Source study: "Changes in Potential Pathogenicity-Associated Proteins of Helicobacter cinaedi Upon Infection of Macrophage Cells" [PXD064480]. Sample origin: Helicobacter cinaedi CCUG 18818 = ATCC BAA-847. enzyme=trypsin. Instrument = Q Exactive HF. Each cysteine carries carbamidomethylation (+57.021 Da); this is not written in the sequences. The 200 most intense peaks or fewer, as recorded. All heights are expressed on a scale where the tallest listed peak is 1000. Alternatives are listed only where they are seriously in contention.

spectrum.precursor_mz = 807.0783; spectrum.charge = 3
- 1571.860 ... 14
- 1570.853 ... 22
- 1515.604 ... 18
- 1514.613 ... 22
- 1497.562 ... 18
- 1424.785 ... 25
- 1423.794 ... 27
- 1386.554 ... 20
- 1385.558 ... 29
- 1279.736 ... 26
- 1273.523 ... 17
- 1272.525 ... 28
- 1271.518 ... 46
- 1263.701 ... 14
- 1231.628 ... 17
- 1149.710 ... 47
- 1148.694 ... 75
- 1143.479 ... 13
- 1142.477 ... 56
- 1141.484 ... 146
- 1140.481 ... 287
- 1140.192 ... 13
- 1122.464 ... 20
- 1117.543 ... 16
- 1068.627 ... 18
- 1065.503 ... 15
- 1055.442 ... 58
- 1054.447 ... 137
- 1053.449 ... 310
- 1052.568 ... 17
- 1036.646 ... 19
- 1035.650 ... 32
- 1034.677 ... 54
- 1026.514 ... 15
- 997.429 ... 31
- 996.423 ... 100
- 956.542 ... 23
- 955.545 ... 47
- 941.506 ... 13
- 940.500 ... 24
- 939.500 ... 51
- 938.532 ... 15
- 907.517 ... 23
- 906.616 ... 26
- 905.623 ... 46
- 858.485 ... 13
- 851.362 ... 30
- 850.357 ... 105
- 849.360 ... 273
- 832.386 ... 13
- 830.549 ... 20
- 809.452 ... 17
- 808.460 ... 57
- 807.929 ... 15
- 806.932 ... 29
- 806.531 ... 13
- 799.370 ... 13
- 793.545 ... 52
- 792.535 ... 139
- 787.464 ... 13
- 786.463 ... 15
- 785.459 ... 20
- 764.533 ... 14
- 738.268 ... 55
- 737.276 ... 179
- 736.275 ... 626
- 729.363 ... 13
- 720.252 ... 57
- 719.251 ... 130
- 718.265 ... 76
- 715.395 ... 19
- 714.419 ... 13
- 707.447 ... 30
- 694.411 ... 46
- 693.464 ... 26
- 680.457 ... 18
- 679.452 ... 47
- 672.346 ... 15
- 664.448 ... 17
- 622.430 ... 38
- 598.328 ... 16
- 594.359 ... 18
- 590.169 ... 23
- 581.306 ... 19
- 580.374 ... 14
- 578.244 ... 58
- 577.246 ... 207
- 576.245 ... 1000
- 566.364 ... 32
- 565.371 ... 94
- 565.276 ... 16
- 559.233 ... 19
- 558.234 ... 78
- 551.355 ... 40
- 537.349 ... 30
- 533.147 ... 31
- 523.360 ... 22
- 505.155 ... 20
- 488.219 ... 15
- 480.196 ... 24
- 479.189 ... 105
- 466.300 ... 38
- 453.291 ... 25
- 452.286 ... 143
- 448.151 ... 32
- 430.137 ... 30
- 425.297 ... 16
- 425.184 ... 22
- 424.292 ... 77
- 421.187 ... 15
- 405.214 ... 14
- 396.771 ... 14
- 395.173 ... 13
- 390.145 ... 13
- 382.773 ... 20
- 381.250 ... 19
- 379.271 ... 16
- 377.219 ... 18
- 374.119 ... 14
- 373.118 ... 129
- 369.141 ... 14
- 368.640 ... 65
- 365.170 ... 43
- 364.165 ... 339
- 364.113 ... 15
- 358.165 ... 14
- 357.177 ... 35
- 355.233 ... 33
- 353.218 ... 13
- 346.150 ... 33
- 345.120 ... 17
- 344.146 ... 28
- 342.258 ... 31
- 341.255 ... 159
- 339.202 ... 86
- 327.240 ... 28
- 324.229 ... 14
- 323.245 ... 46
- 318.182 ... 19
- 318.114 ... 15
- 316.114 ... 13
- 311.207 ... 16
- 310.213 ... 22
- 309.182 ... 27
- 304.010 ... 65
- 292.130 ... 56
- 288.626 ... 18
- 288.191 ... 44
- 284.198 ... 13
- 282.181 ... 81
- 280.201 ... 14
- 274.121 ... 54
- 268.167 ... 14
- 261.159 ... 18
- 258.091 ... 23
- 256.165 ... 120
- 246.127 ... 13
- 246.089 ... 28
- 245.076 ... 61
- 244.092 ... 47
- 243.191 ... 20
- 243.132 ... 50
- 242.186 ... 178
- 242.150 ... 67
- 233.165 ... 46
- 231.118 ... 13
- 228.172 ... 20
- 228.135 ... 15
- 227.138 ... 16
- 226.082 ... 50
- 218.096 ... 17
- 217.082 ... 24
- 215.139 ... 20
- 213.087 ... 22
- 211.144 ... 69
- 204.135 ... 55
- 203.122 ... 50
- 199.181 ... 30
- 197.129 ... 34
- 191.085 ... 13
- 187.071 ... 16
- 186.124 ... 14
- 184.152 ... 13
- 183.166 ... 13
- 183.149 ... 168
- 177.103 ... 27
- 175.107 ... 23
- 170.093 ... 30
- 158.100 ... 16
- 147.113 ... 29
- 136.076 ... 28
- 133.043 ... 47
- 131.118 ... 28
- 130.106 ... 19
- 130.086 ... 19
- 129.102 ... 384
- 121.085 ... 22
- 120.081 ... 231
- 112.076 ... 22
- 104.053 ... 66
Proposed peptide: LKVPIAGLIENMSGFICPDCGK, probability 99%
Mods: only the fixed ones; Elemental formula: C106H175N27O31S3; Calculated monoisotopic mass: 2418.2109 Da; Share of listed intensity explained: 77%; Cleavages seen: 18 of 21; Observed mass: 2418.213 Da; Order not shown by the fragments: L1-K2, P4-A6
Ion assignments: 576.245 (y5+), 736.275 (y6+), 129.102 (y1-H2O+), 364.165 (y3+), 1053.449 (y9+), 1140.481 (y10+), 849.360 (y7+), 120.081 (immonium F), 577.246 (y5+ isotope), 737.276 (y6+ isotope), 242.186 (b2+), 341.255 (b3+), 1141.484 (y10+ isotope), 452.286 (int. PIAGL), 792.535 (b8+), 1054.447 (y9+ isotope), 719.251 (y6-NH3+), 373.118 (int. CPD), 479.189 (y4+), 850.357 (y7+ isotope), 996.423 (y8+), 565.371 (int. PIAGLI), 339.202 (int. PIAG), 282.181 (int. PIA), 558.234 (y5-H2O+), 718.265 (y6-H2O+), 1148.694 (b11+), 211.144 (b4-NH3++), 242.150 (int. IAG), 104.053 (immonium M), 368.640 (y6++), 1055.442 (y9+ 2nd isotope), 578.244 (y5+ 2nd isotope), 720.252 (y6-NH3+ isotope), 292.130 (int. SGF), 1142.477 (y10+ 2nd isotope), 204.135 (y2+), 274.121 (int. IC), 1034.677 (b10+), 793.545 (b8+ isotope), 243.132 (int. IE), 226.082 (int. EN-H2O), 133.043 (immonium C(cam)), 244.092 (int. EN), 679.452 (b7+), 1271.518 (y11+), 233.165 (int. FI-CO), 905.623 (b9+), 323.245 (b3-H2O+), 365.170 (y3+ isotope), 622.430 (b6+), 357.177 (int. IEN), 197.129 (int. VP), 355.233 (int. IAGL), 342.258 (b3+ isotope), 997.429 (y8+ isotope), 533.147 (int. CPDC), 430.137 (int. PDCG), 851.362 (y7+ 2nd isotope), 1385.558 (y12+), 147.113 (y1+), 1272.525 (y11+ isotope), 246.089 (int. NM), 1423.794 (b14+), 1279.736 (b12+), 453.291 (int. PIAGL isotope), 480.196 (y4+ isotope), 258.091 (int. CP), 1570.853 (b15+), 213.087 (int. PD), 121.085 (immonium F isotope), 425.184 (y7++), 1514.613 (y13+), 310.213 (int. VPI), 215.139 (int. IE-CO), 1122.464 (y10-H2O+), 228.172 (int. KV), 243.191 (b2+ isotope), 1386.554 (y12+ isotope), 559.233 (y5-H2O+ isotope), 318.182 (int. GFI), 130.106 (y1-H2O+ isotope), 381.250 (int. VPIA), 130.086 (y1-NH3+), 261.159 (int. FI), 680.457 (b7+ isotope), 288.626 (y5++), 1515.604 (y13+ isotope), 1497.562 (y13-NH3+), 1273.523 (y11+ 2nd isotope), 218.096 (int. NM-CO), 421.187 (int. FIC), 488.219 (int. IENM), 324.229 (b3-NH3+), 405.214 (int. SGFI), 396.771 (b8++), 1571.860 (b15+ isotope), 374.119 (int. CPD isotope), 369.141 (y6++ isotope), 186.124 (y2-H2O+), 246.127 (int. IC-CO), 390.145 (int. NMSG), 284.198 (int. GLI), 1143.479 (y10+ 3rd isotope)